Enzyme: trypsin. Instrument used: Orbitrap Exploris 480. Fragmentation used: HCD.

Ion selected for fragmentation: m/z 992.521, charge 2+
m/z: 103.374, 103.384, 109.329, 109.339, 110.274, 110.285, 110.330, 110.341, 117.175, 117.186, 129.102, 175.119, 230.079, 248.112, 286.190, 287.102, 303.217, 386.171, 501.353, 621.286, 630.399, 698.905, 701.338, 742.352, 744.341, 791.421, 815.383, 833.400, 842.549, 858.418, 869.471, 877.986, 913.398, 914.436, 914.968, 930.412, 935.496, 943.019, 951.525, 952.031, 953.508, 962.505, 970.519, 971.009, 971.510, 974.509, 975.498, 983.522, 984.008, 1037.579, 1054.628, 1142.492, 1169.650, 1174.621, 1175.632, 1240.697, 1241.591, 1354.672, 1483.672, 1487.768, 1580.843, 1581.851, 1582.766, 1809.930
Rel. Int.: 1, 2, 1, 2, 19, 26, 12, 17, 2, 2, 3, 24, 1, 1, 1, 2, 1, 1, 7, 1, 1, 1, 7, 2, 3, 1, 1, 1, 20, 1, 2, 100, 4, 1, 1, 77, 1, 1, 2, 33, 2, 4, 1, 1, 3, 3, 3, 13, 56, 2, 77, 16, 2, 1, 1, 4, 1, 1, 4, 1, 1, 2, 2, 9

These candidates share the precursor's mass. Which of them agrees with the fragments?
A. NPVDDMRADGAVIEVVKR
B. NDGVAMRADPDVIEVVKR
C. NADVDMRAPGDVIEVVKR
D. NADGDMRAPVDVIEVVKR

B; NDGVAMRADPDVIEVVKR. Matched b and y ions: 12 for A, 23 for B, 12 for C and 12 for D.

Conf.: secure, 99%
Peak identities: 175.119 -> y(1); 230.079 -> b(2); 286.190 -> y(2)-NH3; 287.102 -> b(3); 303.217 -> y(2); 386.171 -> b(4); 501.353 -> y(4); 621.286 -> b(12)^2+; 630.399 -> y(5); 698.905 -> y(12)^2+; 742.352 -> b(14)^2+; 744.341 -> b(7); 791.421 -> y(14)-NH3^2+; 815.383 -> b(8); 842.549 -> y(7); 869.471 -> y(16)-NH3^2+; 877.986 -> y(16)^2+; 913.398 -> b(9)-NH3; 930.412 -> b(9); 935.496 -> y(17)^2+; 983.522 -> precursor-H2O^2+; 984.008 -> precursor-NH3^2+; 1037.579 -> y(9)-NH3; 1054.628 -> y(9); 1142.492 -> b(11); 1169.650 -> y(10); 1240.697 -> y(11); 1483.672 -> b(14); 1580.843 -> y(14)-H2O; 1581.851 -> y(14)-NH3; 1582.766 -> b(15); 1809.930 -> b(17)